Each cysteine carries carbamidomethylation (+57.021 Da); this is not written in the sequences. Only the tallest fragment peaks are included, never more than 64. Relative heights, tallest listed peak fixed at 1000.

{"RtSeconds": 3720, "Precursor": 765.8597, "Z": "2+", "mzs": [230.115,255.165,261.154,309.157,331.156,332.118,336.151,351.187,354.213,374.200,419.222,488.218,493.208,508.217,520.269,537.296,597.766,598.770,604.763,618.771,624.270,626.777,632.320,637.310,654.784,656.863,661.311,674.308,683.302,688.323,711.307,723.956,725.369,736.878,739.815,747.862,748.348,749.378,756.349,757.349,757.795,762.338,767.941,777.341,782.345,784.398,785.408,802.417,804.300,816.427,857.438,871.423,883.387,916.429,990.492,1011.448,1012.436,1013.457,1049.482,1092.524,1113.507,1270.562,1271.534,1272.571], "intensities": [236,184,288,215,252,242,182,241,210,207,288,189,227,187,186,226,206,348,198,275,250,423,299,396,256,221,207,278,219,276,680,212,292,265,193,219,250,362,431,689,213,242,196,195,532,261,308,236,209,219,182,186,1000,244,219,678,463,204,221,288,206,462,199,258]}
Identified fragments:
624.27  y5
711.31  y6
782.35  y7
883.39  y8
1011.45  y9
1270.56  y12
261.15  b2
419.22  b4
520.27  b5
749.38  b7
598.77  y11-NH3++
626.78  y12-H2O++
802.42  b8-H2O
757.35  prec-NH3++
331.16  internal-TTQ
Candidate sequences:
1. FLGTTQTASYCGPK, near certain
Mods: only the fixed ones
Formula: C67H103N17O22S
Calculated mass: 1529.7184 Da
Precursor mass error: -8.9 ppm
Bond coverage: 7 of 13
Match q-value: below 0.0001
Stretches of unproven order: F1-L2, G3-T4, Y10-K14

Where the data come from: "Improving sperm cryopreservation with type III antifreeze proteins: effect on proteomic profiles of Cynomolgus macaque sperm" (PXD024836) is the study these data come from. The sample: organism: Macaca fascicularis; material: sperm. Enzyme used for proteolysis: trypsin. Acquisition was done on timsTOF Pro.